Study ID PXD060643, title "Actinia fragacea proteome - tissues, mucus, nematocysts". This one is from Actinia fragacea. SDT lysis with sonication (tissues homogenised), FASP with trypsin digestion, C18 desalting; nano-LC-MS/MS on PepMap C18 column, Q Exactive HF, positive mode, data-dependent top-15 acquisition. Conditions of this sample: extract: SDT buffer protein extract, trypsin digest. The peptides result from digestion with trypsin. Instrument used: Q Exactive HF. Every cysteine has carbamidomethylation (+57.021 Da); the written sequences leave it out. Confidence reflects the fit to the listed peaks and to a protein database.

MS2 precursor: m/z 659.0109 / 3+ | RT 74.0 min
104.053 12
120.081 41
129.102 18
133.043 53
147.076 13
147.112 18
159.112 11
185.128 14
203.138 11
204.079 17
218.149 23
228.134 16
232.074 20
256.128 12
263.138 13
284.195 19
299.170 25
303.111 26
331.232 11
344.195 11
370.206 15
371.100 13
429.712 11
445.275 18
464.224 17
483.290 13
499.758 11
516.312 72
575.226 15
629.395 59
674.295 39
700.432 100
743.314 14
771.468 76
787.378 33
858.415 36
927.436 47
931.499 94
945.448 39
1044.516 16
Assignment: SDDKEVLASVCAAIANIAK (0.99)
Modified residues: only the fixed ones | Formula: C83H143N23O30S | Calculated mass: 1974.0092 Da | Explained intensity: 84% | Observed mass: 1974.011 Da | Order taken from the database: S1-E5
Peak assignments: 129.10: y1-H2O+, 133.04: imm. C(cam), 147.11: y1+, 185.13: int. LA, 204.08: int. CA-CO, 218.15: y2+, 228.13: int. NI, 232.07: int. CA, 284.20: int. VLA, 299.17: int. IAN, 303.11: int. CAA, 331.23: y3+, 370.21: int. AIAN, 429.71: b8++, 445.28: y4+, 464.22: b9-H2O++, 516.31: y5+, 575.23: b5+, 629.40: y6+, 674.30: b6+, 700.43: y7+, 771.47: y8+, 787.38: b7+, 858.42: b8+, 927.44: b9-H2O+, 931.50: y9+, 945.45: b9+, 1044.52: b10+